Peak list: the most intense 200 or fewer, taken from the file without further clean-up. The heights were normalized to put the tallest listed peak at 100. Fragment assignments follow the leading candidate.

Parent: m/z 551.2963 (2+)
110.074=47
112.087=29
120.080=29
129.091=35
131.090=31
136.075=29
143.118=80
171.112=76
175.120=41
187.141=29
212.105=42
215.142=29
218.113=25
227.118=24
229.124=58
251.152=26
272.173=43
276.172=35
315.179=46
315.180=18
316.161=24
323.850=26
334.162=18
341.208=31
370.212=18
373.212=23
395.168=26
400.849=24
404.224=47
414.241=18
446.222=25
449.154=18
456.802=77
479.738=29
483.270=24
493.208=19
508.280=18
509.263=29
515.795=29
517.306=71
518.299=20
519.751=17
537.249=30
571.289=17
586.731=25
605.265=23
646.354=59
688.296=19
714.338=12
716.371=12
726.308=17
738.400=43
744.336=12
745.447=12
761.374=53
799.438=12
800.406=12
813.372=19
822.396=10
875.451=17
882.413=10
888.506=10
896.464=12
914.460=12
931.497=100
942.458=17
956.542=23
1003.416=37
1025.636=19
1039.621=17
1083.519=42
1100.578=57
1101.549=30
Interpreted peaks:
112.087 immonium R-NH3
143.118 a2
171.112 b2
175.120 y1
315.179 y3-H2O
316.161 y3-NH3
404.224 y4
517.306 y5
646.354 y6
744.336 y7-NH3
761.374 y7
914.460 y9-NH3
931.497 y9
Potential peptides:
#1 AVGLDELASAR, probability 0.99
Modified residues: none | Molecular formula: C46H80N14O17 | Theoretical neutral mass: 1100.5826 Da | Share of listed intensity explained: 30% | Bond coverage: 6 of 10 | Protein's organism: Corynebacterium glutamicum | Observed mass: 1100.578 Da

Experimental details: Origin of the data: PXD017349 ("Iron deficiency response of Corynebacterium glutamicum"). This sample is of Corynebacterium glutamicum ATCC 13032 origin. The study examines how the soil bacterium Corynebacterium glutamicum adjusts its proteome to iron limitation during growth in glucose minimal medium. Wild-type cells were grown with regular (36 µM) or low (1 µM) iron in biological triplicates, with technical replicates, and harvested in late exponential phase. They were analysed by shotgun nanoLC-MS/MS and SWATH-MS quantification. The sample: strain: ATCC 13032; genotype: wild type; material: cells; medium: glucose minimal medium; time: late exponential phase; treatment: regular iron; dose: 36 µM iron. Digest: trypsin. Recorded on TripleTOF 6600.